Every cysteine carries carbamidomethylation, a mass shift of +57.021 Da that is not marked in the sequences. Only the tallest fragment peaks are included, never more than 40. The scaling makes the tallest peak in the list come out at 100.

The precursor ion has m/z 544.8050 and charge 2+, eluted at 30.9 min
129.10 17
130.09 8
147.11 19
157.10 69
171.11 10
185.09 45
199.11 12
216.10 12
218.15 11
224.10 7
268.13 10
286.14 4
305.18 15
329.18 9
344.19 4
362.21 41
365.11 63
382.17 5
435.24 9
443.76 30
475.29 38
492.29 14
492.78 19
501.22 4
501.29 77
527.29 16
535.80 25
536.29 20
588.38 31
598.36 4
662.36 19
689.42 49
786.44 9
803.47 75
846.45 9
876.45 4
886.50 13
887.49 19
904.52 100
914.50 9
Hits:
1. SPTNTLLGSAK (confidence 99%)
PTMs: none
Calculated mass: 1087.5873 Da
Precursor error: +7.4 ppm
Bonds covered: 10 of 10
Protein match: FMR1-interacting protein NUFIP2 (NUFIP2, Q7Z417)
Species: Homo sapiens
Measured neutral mass: 1087.595 Da
Stretches of unproven order: none
Ion assignments:
* 129.10 = y1-H2O
* 130.09 = y1-NH3
* 147.11 = y1
* 157.10 = a2
* 171.11 = int LG
* 185.09 = b2
* 199.11 = int PT
* 216.10 = int TN
* 218.15 = y2
* 268.13 = b3-H2O
* 286.14 = b3
* 305.18 = y3
* 329.18 = int NTL
* 344.19 = y4-H2O
* 362.21 = y4
* 382.17 = b4-H2O
* 443.76 = y9-H2O^2
* 475.29 = y5
* 492.29 = y10-H2O^2
* 492.78 = y10-NH3^2
* 501.29 = y10^2
* 535.80 = p-H2O^2
* 536.29 = p-NH3^2
* 588.38 = y6
* 689.42 = y7
* 786.44 = y8-NH3
* 803.47 = y8
* 886.50 = y9-H2O
* 887.49 = y9-NH3
* 904.52 = y9

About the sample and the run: Source organism: Homo sapiens. Method used for fragmentation: HCD.